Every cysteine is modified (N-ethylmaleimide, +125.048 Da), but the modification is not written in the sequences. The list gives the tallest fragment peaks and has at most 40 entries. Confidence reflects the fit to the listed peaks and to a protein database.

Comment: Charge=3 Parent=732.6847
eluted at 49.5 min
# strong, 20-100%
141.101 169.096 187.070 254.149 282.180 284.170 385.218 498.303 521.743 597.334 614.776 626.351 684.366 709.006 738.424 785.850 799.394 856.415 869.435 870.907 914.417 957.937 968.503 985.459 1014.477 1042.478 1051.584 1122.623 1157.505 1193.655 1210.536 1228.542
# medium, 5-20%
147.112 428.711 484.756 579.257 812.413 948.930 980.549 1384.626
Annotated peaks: y1 = 147.112 | y2 = 284.170 | y3 = 385.218 | y4 = 498.303 | y6 = 684.366 | y7 = 799.394 | y8 = 856.415 | y8^2 = 428.711 | y9 = 985.459 | y10 = 1042.478 | y10^2 = 521.743 | y11 = 1157.505 | y11^2 = 579.257 | y12 = 1228.542 | y12^2 = 614.776 | y14 = 1384.626 | y16^2 = 785.850 | y18^2 = 870.907 | y19^2 = 914.417 | y20^2 = 957.937 | y21^2 = 1014.477 | y22^3 = 709.006 | b2 = 169.096 | b3 = 282.180 | b7 = 626.351 | b9 = 812.413 | b10 = 869.435 | b11 = 968.503 | y12-18 = 1210.536 | y20-18^2 = 948.930 | a2 = 141.101 | int(AD) = 187.070
Candidate: APLSSGIADGVADGEGDGELTHK, secure
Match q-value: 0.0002
Order not shown by the fragments: G6-I7, A8-D9, G18-E19

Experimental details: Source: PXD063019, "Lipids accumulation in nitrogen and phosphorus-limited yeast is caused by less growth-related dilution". Species in the dataset: Yarrowia lipolytica and Rhodotorula toruloides. Sample conditions: strain: IFO0880; material: cells; method: label-free data-dependent acquisition, Orbitrap Fusion Lumos. Proteolysis: trypsin. Fragmentation = HCD.